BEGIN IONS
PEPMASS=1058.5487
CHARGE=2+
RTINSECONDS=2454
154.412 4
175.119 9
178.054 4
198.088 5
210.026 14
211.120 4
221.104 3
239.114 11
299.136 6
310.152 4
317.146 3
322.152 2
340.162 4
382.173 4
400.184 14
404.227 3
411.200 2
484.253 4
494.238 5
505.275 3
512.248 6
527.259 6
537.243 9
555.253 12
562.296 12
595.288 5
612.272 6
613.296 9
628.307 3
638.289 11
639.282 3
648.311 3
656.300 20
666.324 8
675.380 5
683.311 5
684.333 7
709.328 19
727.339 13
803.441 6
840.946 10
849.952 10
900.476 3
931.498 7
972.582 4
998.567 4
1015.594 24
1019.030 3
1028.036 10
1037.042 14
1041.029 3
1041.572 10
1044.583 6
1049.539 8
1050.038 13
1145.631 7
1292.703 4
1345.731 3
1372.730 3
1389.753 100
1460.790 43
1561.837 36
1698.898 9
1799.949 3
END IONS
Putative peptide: (carb)-TATTHTAPFTLQQIGTGTAR
Confidence: probable
Calculated monoisotopic mass: 2115.0709 Da | Error: +5.7 ppm | Explained intensity: 74% | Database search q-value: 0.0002 | From protein: Putative Carboxymethylenebutenolidase (NITINOP_2104, A0A0S4KXC4) | Residues: 2-21 | Taxon: Candidatus Nitrospira
Explained peaks: y13 (1389.753), y14 (1460.790), y15 (1561.837), b6 (656.300), b7-H2O (709.328), b4-H2O (400.184), b7 (727.339), precursor-NH3^2+ (1050.038), y6 (562.296), b5 (555.253), internal TH (239.114), b6-H2O (638.289), y16-H2O^2+ (840.946), y16^2+ (849.952), y16 (1698.898), y1 (175.119), b5-H2O (537.243), precursor-H2O^2+ (1049.539), y9 (931.498), y11 (1145.631), b3-H2O (299.136), a5 (527.259), y8 (803.441), y10 (1044.583), y7 (675.380), b2-H2O (198.088), y12 (1292.703), internal TTH (340.162), internal HTA (310.152), internal TH-CO (211.120), y4 (404.227), y13-NH3 (1372.730), a6 (628.307), y17^2+ (900.476), y5 (505.275), internal TH-H2O (221.104), b3 (317.146), y17 (1799.949), internal TTH-H2O (322.152), internal ATTH (411.200)

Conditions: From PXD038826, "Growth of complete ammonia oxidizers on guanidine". Sample species: Candidatus Nitrospira inopinata. Proteolytic enzyme: trypsin. Measured on Q Exactive HF (HCD).